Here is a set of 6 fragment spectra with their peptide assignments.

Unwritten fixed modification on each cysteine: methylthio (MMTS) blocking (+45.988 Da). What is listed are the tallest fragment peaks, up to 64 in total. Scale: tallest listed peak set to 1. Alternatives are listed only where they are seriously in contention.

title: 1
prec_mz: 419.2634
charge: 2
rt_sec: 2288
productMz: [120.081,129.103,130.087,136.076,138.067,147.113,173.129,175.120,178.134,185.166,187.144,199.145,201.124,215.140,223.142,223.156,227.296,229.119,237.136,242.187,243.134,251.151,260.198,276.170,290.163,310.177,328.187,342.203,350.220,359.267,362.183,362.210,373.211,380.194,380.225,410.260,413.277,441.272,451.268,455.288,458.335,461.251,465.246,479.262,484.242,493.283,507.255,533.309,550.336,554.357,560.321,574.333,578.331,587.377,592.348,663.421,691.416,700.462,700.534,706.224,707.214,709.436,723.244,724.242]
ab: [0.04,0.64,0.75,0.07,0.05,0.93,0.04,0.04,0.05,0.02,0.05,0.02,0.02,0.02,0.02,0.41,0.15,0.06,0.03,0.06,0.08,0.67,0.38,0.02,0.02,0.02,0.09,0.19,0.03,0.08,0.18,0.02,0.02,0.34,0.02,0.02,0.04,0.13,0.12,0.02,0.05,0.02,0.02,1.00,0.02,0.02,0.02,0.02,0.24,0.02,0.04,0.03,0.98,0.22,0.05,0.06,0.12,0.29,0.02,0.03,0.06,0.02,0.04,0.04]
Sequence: HLEVVIK
Conf.: 0.99
Assignments: 129.10: y1-H2O+ | 130.09: y1-NH3+ | 147.11: y1+ | 199.15: internal VV | 201.12: internal EV-CO | 215.14: internal LE-CO | 223.16: a2+ | 229.12: internal EV | 242.19: y2-H2O+ | 243.13: internal LE | 251.15: b2+ | 260.20: y2+ | 310.18: internal EVV-H2O | 328.19: internal EVV | 342.20: internal LEV | 359.27: y3+ | 362.18: b3-H2O+ | 380.19: b3+ | 410.26: precursor-H2O++ | 441.27: internal LEVV | 451.27: a4+ | 458.34: y4+ | 461.25: b4-H2O+ | 479.26: b4+ | 550.34: a5+ | 560.32: b5-H2O+ | 578.33: b5+ | 587.38: y5+ | 663.42: a6+ | 691.42: b6+ | 700.46: y6+

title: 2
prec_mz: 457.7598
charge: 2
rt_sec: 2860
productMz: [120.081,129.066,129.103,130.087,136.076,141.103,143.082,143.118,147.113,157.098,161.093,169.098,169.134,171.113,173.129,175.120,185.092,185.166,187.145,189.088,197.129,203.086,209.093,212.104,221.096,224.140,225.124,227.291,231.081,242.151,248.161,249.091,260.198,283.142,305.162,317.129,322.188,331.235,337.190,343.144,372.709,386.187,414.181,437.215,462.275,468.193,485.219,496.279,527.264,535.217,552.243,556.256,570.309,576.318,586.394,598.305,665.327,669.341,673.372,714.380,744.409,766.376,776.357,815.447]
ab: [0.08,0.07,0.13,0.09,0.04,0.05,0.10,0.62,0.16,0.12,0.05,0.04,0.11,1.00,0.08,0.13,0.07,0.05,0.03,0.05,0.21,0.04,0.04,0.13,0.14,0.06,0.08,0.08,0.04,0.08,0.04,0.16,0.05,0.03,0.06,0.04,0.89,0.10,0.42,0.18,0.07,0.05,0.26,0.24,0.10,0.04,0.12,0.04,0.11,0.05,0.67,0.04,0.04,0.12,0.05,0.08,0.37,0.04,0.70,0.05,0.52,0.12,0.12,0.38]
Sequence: VAAPNMALK
Conf.: 0.99
Assignments: 129.10: y1-H2O+ | 130.09: y1-NH3+ | 141.10: internal AP-CO | 143.08: internal AA | 143.12: a2+ | 147.11: y1+ | 169.10: internal AP | 171.11: b2+ | 203.09: internal MA | 212.10: internal PN | 224.14: b3-H2O+ | 242.15: b3+ | 260.20: y2+ | 283.14: internal APN | 317.13: internal NMA | 331.24: y3+ | 337.19: y6++ | 343.14: internal PNM | 372.71: y7++ | 414.18: internal APNM | 462.28: y4+ | 527.26: internal PNMAL | 576.32: y5+ | 673.37: y6+ | 744.41: y7+ | 815.45: y8+

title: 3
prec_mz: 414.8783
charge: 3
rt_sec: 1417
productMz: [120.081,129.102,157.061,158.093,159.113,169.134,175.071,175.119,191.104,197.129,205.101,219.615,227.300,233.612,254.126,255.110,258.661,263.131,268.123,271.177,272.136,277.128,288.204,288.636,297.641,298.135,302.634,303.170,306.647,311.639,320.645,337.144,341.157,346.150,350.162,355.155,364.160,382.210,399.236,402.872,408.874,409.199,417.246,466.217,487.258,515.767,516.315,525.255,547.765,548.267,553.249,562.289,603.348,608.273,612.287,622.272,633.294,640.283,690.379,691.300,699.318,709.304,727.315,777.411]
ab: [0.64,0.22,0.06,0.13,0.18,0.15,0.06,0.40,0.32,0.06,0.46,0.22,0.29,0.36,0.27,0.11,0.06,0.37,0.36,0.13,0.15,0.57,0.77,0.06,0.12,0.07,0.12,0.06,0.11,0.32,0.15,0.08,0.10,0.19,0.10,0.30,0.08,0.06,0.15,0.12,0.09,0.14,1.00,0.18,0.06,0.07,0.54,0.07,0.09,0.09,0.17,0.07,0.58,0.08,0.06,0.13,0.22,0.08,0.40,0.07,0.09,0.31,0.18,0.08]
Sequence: DRHGSSSVELR
Conf.: 0.99
Assignments: 157.06: internal SS-H2O | 158.09: y1-NH3+ | 175.07: internal SS | 175.12: y1+ | 205.10: b3++ | 233.61: b4++ | 254.13: b2-H2O+ | 255.11: b2-NH3+ | 258.66: y4++ | 268.12: b5-H2O++ | 271.18: y2-NH3+ | 272.14: b2+ | 277.13: b5++ | 288.20: y2+ | 311.64: b6-H2O++ | 320.65: b6++ | 355.16: b7-H2O++ | 364.16: b7++ | 399.24: y3-H2O+ | 408.87: precursor-H2O+++ | 409.20: b3+ | 417.25: y3+ | 466.22: b4+ | 516.32: y4+ | 525.26: a5+ | 553.25: b5+ | 603.35: y5+ | 612.29: a6+ | 622.27: b6-H2O+ | 640.28: b6+ | 690.38: y6+ | 699.32: a7+ | 709.30: b7-H2O+ | 727.32: b7+ | 777.41: y7+

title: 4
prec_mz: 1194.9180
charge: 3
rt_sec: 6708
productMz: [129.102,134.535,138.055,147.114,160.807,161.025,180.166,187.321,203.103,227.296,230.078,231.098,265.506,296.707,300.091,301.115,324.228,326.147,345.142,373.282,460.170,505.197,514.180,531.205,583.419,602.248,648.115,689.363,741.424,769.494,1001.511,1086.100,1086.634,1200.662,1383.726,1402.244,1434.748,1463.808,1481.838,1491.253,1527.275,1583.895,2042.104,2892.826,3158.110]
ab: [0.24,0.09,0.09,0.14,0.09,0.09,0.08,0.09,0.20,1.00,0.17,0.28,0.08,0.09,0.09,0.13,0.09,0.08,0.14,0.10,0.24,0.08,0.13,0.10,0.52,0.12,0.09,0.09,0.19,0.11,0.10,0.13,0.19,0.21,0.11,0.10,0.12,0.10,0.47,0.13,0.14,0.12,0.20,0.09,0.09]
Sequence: TENDAADTGDYM(+15.99)IKPQSFTPAIDTSQWPILLK
Conf.: 0.90
Assignments: 129.10: y1-H2O+ | 147.11: y1+ | 203.10: a2+ | 230.08: internal ND | 231.10: b2+ | 301.12: internal NDA | 324.23: internal PIL | 345.14: b3+ | 373.28: y3+ | 460.17: b4+ | 514.18: b5-NH3+ | 531.21: b5+ | 583.42: y5+ | 602.25: b6+ | 741.42: y13++ | 769.49: y6+ | 1200.66: y10+ | 1481.84: y13+ | 1491.25: y26++ | 2042.10: y18+

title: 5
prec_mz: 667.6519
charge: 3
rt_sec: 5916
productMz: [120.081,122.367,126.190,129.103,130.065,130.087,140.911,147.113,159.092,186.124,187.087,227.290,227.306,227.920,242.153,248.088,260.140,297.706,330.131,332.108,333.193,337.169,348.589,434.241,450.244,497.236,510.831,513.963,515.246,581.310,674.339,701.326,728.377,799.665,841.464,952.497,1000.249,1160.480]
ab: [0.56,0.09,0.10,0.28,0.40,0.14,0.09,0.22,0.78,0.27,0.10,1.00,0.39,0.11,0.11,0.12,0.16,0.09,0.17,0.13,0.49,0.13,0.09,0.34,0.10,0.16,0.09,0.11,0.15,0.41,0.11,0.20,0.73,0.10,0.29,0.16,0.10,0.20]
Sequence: GKEEAWTDDQLFFTWK
Conf.: 0.99
Assignments: 120.08: F immonium | 129.10: y1-H2O+ | 130.09: y1-NH3+ | 147.11: y1+ | 159.09: W immonium | 186.12: b2+ | 330.13: internal EEA | 332.11: internal TDD | 333.19: y2+ | 434.24: y3+ | 497.24: b5-H2O+ | 515.25: b5+ | 581.31: y4+ | 701.33: b6+ | 728.38: y5+ | 841.46: y6+ | 952.50: y7-NH3+ | 1160.48: b10+

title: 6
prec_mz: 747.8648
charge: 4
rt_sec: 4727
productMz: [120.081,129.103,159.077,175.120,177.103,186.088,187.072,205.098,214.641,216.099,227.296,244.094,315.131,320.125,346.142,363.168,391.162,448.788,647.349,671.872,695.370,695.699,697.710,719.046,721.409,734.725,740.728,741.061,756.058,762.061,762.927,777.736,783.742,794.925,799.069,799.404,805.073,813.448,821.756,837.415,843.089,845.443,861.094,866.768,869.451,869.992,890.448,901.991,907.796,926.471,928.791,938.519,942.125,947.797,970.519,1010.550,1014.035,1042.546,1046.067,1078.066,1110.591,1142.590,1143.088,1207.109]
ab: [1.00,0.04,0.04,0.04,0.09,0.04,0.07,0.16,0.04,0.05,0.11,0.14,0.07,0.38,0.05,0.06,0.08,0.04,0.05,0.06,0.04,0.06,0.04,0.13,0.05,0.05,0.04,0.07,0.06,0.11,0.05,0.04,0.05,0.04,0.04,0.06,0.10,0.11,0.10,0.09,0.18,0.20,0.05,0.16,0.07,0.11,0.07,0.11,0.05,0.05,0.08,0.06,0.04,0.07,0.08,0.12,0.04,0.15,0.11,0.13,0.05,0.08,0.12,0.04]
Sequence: FGDAANEEAGSHLTM(+15.99)VSTEEILLERPR
Conf.: 0.99
Assignments: 120.08: F immonium | 159.08: internal DA-CO | 175.12: y1+ | 177.10: a2+ | 186.09: internal AN | 187.07: internal DA | 205.10: b2+ | 214.64: y3++ | 216.10: internal AGS | 244.09: internal NE | 315.13: internal ANE | 320.13: b3+ | 363.17: a4+ | 391.16: b4+ | 448.79: y7++ | 647.35: y16+++ | 671.87: y11++ | 695.37: y18+++ | 695.70: y18+++ isotope | 719.05: y19+++ | 721.41: y12++ | 762.06: y20+++ | 762.93: y13-CH4SO++ | 794.93: y13++ | 805.07: y21+++ | 813.45: y14-CH4SO++ | 843.09: y22+++ | 845.44: y14++ | 866.77: y23+++ | 869.99: y15-CH4SO++ | 890.45: y24+++ | 901.99: y15++ | 928.79: y25+++ | 938.52: y16-CH4SO++ | 947.80: y26+++ | 970.52: y16++ | 1010.55: y18-CH4SO++ | 1014.04: y17++ | 1042.55: y18++ | 1046.07: y19-CH4SO++ | 1078.07: y19++ | 1110.59: y20-CH4SO++ | 1142.59: y20++ | 1143.09: y20++ isotope | 1207.11: y21++

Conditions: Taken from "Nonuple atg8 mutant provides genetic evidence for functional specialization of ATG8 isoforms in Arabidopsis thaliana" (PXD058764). Taxon: Arabidopsis thaliana. Sample conditions: strain: Col-0; material: seedlings, 7-day-old; extract: streptavidin pull-down of biotinylated proteins, on-bead trypsin digest. Protease used: trypsin. These are HCD spectra acquired on Orbitrap Exploris 480.